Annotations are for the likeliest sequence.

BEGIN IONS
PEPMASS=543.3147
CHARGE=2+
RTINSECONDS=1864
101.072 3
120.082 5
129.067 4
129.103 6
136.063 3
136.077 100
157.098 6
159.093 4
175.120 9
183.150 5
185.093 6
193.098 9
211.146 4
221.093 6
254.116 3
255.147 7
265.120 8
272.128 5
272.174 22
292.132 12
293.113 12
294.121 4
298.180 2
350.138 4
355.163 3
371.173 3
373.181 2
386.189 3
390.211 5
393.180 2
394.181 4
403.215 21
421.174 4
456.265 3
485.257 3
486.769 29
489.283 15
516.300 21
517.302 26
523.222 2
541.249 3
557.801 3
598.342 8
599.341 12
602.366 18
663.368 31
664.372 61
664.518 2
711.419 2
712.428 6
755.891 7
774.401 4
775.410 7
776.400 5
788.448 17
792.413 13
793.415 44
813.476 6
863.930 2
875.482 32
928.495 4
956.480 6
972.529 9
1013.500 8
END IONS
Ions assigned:
175.120,y(1)
390.211,y(3)
489.283,y(4)
602.366,y(5)
788.448,y(6)
875.482,y(7)
972.529,y(8)
486.769,y(8) 2+
211.146,b(2)
298.180,b(3)
373.181,y(3)-NH3
183.150,a(2)
371.173,int(PSW)
101.072,Q immonium
159.093,W immonium
Proposed sequence: LPSWLVQSR
Confidence: 0.99
Mods: none; Share of listed intensity explained: 22%; Bond coverage: 7 of 8; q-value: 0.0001; Order not fixed by the main ion series: Q7-S8
Another precursor seems to contribute: AGYEFIMPR (2+, m/z 542.27): b(2) 129.067, y(2) 272.174, b(3) 292.132, y(3) 403.215, b(4) 421.174, y(4) 516.300, y(5) 663.368, y(6) 792.413

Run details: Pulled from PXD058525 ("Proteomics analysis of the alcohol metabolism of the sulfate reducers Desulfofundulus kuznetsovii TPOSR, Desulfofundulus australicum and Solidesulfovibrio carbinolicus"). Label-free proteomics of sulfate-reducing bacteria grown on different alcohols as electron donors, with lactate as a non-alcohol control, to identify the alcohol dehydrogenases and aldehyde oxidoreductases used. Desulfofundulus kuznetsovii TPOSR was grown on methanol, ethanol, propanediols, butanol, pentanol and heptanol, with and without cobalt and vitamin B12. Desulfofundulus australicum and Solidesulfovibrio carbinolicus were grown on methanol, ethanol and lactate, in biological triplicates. Sample details: material: cells; genotype: wild type; treatment: electron donor: methanol; dose: 20 mM; medium: sulfate basal medium with cobalt and vitamin B12; time: mid-exponential phase. The proteins were cleaved with trypsin. Fragmentation was carried out by HCD, with Orbitrap Exploris 480 as the instrument.